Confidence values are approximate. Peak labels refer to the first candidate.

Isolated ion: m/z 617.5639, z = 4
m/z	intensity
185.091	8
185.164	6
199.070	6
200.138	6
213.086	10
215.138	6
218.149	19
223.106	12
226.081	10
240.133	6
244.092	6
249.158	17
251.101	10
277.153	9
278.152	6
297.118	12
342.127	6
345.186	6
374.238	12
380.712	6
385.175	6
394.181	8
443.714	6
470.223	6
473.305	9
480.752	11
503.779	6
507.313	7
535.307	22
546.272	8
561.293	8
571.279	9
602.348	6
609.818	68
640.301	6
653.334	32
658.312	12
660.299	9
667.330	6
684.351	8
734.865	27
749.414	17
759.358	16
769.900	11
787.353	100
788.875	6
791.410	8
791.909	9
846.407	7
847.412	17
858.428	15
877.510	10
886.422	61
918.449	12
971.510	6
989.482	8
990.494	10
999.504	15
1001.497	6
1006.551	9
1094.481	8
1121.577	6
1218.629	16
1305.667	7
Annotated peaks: y2+ 218.15, y4+ 374.24, y5+ 473.31, y6+ 602.35, y7+ 749.41, y8+ 877.51, y9+ 1006.55, y9++ 503.78, y10+ 1121.58, y10++ 561.29, y11+ 1218.63, y11++ 609.82, y12+ 1305.67, y12++ 653.33, y13++ 734.87, y14++ 791.41, b3+ 345.19, b5+ 571.28, b6+ 658.31, b7+ 787.35, b7++ 394.18, b8+ 886.42, b8++ 443.71, b9+ 999.50, y2-H2O+ 200.14, b6-H2O+ 640.30, b7-H2O++ 385.18, a7+ 759.36, a8+ 858.43, a9+ 971.51, int. SP 185.09, int. PD 213.09, int. YS-CO 223.11, int. IY-CO 249.16, int. YS 251.10, int. IY 277.15, int. PDE 342.13, int. PDEK 470.22, y14++ iso1 791.91
Sequence: TSRPESEVIYSPDEKFEVGVAK
ID confidence: 0.99
Runners-up: none found
Elemental formula: C109H171N27O38
Matched intensity: 73%
Backbone bonds with an ion: 16 of 21
Observed mass: 2466.226 Da
Order not fixed by the main ion series: T1-R3, P4-E5, G19-V20, A21-K22

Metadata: Organism of origin: Sparus aurata. Recorded for this sample: material: skin mucus; treatment: repeated net-handling. Proteolysis: trypsin. Acquisition instrument: Q Exactive.